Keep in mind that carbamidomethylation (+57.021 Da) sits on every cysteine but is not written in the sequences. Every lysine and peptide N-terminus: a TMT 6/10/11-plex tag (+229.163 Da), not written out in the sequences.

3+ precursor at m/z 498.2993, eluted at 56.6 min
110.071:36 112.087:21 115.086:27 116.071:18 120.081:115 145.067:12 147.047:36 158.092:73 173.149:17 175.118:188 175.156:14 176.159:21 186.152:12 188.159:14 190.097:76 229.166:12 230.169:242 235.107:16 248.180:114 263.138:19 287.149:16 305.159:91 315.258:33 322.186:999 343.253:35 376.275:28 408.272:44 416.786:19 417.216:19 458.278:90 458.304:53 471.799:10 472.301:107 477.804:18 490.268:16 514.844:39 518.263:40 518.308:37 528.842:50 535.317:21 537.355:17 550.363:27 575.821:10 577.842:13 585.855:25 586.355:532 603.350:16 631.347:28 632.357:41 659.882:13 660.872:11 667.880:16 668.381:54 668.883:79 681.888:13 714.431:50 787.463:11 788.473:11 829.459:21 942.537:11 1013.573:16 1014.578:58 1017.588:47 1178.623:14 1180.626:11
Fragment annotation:
imm. R-NH3 112.087
imm. F 120.081
y1-NH3 158.092
y1 175.118
whole tag 230.169
y2-NH3 305.159
a1 315.258
y2 322.186
b1 343.253
b3++ 408.272
b2 458.278
b4++ 472.301
y6++ 518.308
b5++ 528.842
y7++ 575.821
b6-NH3++ 577.842
b6++ 586.355
DKQI internal 714.431
Peptide call: IDKQIDFR - 0.99
PTMs: only the fixed ones; Calculated monoisotopic mass: 1491.8815 Da; Precursor mass error: -3.6 ppm; Share of listed intensity explained: 68%; Source protein: Desmoplakin (Dsp, E9Q557); Residues: 882-889; Measured neutral mass: 1491.876 Da

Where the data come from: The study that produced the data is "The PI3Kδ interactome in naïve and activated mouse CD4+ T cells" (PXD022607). Sample origin: Mus musculus. Experimental condition: material: CD4+ T cell blasts; extract: streptavidin affinity purification; mixed: p110δ-AviTag vs control pull-down, unstimulated vs TCR-stimulated. Digest: trypsin. For these measurements the instrument was Q Exactive Plus and fragmentation was done by HCD.